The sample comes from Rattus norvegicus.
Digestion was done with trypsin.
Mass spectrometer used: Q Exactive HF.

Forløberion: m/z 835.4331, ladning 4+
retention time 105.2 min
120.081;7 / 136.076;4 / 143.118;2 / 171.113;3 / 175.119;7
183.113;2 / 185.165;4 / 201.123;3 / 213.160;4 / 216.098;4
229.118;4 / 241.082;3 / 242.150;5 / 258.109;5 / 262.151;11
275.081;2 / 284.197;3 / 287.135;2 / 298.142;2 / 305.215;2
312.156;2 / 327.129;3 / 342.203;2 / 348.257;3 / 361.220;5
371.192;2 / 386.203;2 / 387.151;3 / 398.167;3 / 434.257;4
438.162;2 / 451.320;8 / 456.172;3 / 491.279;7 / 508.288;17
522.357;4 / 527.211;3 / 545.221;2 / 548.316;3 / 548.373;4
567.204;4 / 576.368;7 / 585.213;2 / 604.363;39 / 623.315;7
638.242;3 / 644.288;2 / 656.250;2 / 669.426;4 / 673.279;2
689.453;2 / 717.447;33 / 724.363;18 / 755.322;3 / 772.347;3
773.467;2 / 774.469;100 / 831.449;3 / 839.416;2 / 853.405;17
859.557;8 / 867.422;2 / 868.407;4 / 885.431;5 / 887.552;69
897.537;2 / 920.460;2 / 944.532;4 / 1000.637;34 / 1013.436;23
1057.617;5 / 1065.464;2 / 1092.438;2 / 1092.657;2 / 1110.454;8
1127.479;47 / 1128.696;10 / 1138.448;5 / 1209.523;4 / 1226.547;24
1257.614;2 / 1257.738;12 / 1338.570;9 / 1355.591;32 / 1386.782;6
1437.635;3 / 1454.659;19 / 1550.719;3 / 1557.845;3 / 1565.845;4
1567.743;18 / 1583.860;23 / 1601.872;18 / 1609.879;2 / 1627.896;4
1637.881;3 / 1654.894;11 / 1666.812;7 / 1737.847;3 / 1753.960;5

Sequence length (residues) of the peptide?
It contains 27 residues.

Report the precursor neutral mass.
A neutral mass of 3337.703 Da follows from (m/z − 1.00728) × 4.

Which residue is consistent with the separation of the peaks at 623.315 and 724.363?
The spacing comes out at 101.048. That corresponds to threonine (T), residue mass 101.048.

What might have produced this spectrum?
[+304.2071]-EGLIGLLQEENTAVLVEVNC[+57.0215]ETDFVSR, high

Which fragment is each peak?
120.081 = imm F; 143.118 = internal GL-CO; 171.113 = internal GL; 175.119 = y1; 185.165 = internal VL-CO; 201.123 = internal VE-CO; 213.160 = internal VL; 216.098 = internal NT; 229.118 = internal VE; 242.150 = internal LQ; 258.109 = internal QE; 262.151 = y2; 275.081 = internal NC[+57.0215]; 284.197 = internal GLI; 287.135 = internal NTA; 305.215 = whole tag; 342.203 = internal LVE; 361.220 = y3; 371.192 = internal LQE; 386.203 = internal NTAV; 387.151 = internal QEE; 434.257 = b1; 491.279 = b2; 508.288 = y4; 576.368 = a3; 604.363 = b3; 623.315 = y5; 689.453 = a4; 717.447 = b4; 724.363 = y6; 774.469 = b5; 853.405 = y7; 859.557 = a6; 887.552 = b6; 1000.637 = b7; 1013.436 = y8; 1110.454 = y9-NH3; 1127.479 = y9; 1128.696 = b8; 1209.523 = y10-NH3; 1226.547 = y10; 1257.738 = b9; 1338.570 = y11-NH3; 1355.591 = y11; 1386.782 = b10; 1437.635 = y12-NH3; 1454.659 = y12; 1550.719 = y13-NH3; 1567.743 = y13; 1583.860 = b12-H2O; 1601.872 = b12; 1654.894 = b13-H2O; 1666.812 = y14; 1737.847 = y15; 1753.960 = b14-H2O

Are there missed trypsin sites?
None were missed.

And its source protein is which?
Elongation factor Ts, mitochondrial (Tsfm, Q9QYU2), residues 103 to 129.